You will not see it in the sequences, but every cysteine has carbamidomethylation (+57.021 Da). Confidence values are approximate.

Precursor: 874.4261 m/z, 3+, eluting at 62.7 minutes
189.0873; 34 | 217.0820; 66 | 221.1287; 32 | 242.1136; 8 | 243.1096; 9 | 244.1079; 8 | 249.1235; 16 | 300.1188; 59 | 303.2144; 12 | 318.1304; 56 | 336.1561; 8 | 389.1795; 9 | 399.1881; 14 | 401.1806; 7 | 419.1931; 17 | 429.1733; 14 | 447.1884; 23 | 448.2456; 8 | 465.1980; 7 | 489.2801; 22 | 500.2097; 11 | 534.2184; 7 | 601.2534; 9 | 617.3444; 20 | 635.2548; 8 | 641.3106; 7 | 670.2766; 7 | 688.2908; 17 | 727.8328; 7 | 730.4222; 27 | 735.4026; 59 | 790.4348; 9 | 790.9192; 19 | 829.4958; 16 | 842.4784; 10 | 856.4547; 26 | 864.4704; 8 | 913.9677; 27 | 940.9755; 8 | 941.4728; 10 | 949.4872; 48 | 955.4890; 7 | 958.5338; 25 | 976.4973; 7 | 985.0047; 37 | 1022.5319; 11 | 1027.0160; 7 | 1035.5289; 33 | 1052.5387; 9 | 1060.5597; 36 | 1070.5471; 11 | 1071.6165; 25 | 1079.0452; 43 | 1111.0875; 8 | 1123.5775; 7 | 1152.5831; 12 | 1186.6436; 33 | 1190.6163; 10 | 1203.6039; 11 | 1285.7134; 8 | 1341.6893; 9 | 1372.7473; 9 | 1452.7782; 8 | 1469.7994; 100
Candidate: SETFSTAADNQPSVDIEVLQGERK
ID confidence: 0.99
Molecular formula: C110H177N31O43 | Monoisotopic mass: 2620.2617 Da | Mass error: -2.0 ppm | From protein: Chaperone protein DnaK (dnaK, D1J774) | Position in protein: 422-445 | Neutral mass: 2620.256 Da | Order taken from the database: S1-E2, N10-Q11, L19-Q20, G21-E22, R23-K24
Fragment assignments: 189.0873 a2 | 217.0820 b2 | 221.1287 TF-CO internal | 243.1096 NQ internal | 249.1235 TF internal | 300.1188 b3-H2O | 303.2144 y2 | 318.1304 b3 | 336.1561 TFS internal | 399.1881 PSVD internal | 429.1733 ADNQ internal | 447.1884 b4-H2O | 465.1980 b4 | 489.2801 y4 | 534.2184 b5-H2O | 730.4222 y6 | 735.4026 y13²⁺ | 790.4348 y14-H2O²⁺ | 790.9192 y14-NH3²⁺ | 829.4958 y7 | 856.4547 y15²⁺ | 913.9677 y16²⁺ | 940.9755 y17-NH3²⁺ | 941.4728 y17-NH3²⁺ 13C | 949.4872 y17²⁺ | 958.5338 y8 | 976.4973 y18-NH3²⁺ | 985.0047 y18²⁺ | 1027.0160 y19-NH3²⁺ | 1035.5289 y19²⁺ | 1071.6165 y9 | 1079.0452 y20²⁺ | 1152.5831 y21²⁺ | 1186.6436 y10 | 1285.7134 y11 | 1372.7473 y12 | 1452.7782 y13-NH3 | 1469.7994 y13

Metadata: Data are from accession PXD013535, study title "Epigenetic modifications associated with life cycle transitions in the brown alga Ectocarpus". Organism(s): Ectocarpus siliculosus. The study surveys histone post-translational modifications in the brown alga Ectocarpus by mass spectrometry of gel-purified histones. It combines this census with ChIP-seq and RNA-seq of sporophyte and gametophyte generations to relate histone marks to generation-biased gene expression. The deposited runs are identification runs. Conditions of this sample: strain: Ec32; material: histones from isolated nuclei; extract: acid-extracted histones, SDS-PAGE gel band, protease digest. The peptides come from proteins digested with trypsin. Instrument = Q Exactive HF-X; fragmentation = HCD.